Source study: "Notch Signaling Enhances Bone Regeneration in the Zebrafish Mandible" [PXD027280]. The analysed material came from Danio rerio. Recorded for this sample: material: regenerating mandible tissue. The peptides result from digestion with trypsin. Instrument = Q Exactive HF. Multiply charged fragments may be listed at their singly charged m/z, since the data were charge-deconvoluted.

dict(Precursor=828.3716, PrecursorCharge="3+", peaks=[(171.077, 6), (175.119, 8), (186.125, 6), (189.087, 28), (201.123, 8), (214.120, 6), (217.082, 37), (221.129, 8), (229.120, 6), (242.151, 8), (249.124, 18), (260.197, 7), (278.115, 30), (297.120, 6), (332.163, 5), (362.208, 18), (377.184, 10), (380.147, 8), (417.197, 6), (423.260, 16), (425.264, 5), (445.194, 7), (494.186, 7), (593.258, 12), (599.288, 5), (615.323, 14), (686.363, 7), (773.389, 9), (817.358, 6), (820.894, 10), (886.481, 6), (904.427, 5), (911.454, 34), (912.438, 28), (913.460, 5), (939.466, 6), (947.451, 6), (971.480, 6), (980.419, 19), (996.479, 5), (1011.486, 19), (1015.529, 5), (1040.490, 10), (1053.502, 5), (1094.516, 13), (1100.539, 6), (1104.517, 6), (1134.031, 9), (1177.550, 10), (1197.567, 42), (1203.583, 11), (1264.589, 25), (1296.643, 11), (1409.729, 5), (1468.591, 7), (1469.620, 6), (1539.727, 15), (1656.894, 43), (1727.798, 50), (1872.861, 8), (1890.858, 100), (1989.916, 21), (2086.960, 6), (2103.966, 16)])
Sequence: SEYNVYSTFQSHEPEFDYLK (0.99)
Modified residues: none; Molecular formula: C114H155N25O38; Cleavages seen: 13 of 19; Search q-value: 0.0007; Protein match: Serine/threonine-protein phosphatase 2A 55 kDa regulatory subunit B (ppp2r2ab, Q6PGU9); Position in protein: 70-89
Peak identities:
- 1890.86: y15
- 1727.80: y14
- 217.08: b2
- 911.45: y7
- 278.12: int YN
- 189.09: a2
- 1264.59: y10
- 1989.92: y16
- 249.12: int TF
- 2103.97: y17
- 423.26: y3
- 1539.73: y12
- 593.26: b5
- 820.89: y13 2+
- 377.18: int YNV
- 1177.55: y9
- 1040.49: y8
- 1134.03: y18 2+
- 380.15: b3
- 221.13: int TF-CO
- 1872.86: y15-H2O
- 260.20: y2
- 494.19: b4
- 186.13: int NV-CO
- 214.12: int NV
- 2086.96: y17-NH3